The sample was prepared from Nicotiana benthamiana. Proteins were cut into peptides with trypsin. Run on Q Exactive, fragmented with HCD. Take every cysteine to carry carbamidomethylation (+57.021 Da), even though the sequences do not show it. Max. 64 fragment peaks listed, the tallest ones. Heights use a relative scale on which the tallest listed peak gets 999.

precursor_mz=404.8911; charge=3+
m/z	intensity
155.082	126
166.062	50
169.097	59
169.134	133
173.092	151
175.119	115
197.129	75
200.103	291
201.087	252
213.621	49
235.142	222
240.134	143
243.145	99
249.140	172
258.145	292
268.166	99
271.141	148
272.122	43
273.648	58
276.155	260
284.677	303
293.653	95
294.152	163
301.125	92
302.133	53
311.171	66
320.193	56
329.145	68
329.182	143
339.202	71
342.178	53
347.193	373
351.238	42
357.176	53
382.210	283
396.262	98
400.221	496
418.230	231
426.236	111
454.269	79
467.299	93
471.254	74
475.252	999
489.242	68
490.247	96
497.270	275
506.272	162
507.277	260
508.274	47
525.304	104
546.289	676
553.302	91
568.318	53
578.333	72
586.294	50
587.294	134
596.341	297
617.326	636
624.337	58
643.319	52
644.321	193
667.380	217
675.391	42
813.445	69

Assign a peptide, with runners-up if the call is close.
AEKAPVAAGAAEK (very strong)

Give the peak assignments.
| m/z | ion |
|---|---|
| 475.25 | y(5)+ |
| 546.29 | y(6)+ |
| 617.33 | y(7)+ |
| 400.22 | b(4)+ |
| 347.19 | y(3)+ |
| 596.34 | b(6)+ |
| 258.15 | y(2)-H2O+ |
| 200.10 | int(AAG) |
| 382.21 | b(4)-H2O+ |
| 497.27 | b(5)+ |
| 276.16 | y(2)+ |
| 201.09 | b(2)+ |
| 418.23 | y(4)+ |
| 667.38 | b(7)+ |
| 249.14 | b(5)++ |
| 173.09 | a(2)+ |
| 271.14 | int(AAGA) |
| 329.18 | b(3)+ |
| 240.13 | b(5)-H2O++ |
| 169.13 | int(PV-CO) |
| 426.24 | int(EKAP) |
| 268.17 | int(APV) |
| 396.26 | int(KAPV) |
| 197.13 | int(PV) |
| 578.33 | b(6)-H2O+ |
| 339.20 | int(APVA) |
| 813.45 | y(9)+ |
| 329.15 | int(GAAE) |
| 311.17 | b(3)-H2O+ |
| 169.10 | int(AP) |
| 273.65 | y(6)++ |
| 272.12 | int(AAE) |

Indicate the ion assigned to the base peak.
Assignment for m/z 475.252: y(5)+, i.e. the last 5 residues (GAAEK), charge 1+.

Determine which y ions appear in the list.
y2, y3, y4, y5, y6, y7 and y9.